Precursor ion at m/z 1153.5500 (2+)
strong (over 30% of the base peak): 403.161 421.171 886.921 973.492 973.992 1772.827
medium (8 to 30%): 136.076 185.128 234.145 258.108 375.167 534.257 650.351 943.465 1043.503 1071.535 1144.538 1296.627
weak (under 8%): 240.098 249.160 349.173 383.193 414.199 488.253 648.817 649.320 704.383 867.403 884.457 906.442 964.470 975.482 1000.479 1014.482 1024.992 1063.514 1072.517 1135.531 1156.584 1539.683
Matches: {"EQYIPNEEFLHSDLLEDSK": "high"}
Modifications: none | Monoisotopic mass: 2305.0750 Da | Precursor error: +4.5 ppm | Explained intensity: 52% | Taxon: Homo sapiens
Interpreted peaks: {"1772.827": "y15", "886.921": "y15++", "421.171": "b3", "403.161": "b3-H2O", "1144.538": "precursor-H2O++", "258.108": "b2", "136.076": "immonium Y", "943.465": "y16++", "1043.503": "y9", "234.145": "y2", "534.257": "b4", "240.098": "b2-H2O", "488.253": "int(YIPN)", "704.383": "y6", "906.442": "y8", "1156.584": "y10", "1024.992": "y17++", "349.173": "y3"}

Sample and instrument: The biological material was derived from Homo sapiens. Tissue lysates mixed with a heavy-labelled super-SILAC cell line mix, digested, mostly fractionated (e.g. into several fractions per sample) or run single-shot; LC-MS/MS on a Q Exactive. Protease used: trypsin. Note that fragmentation was by HCD.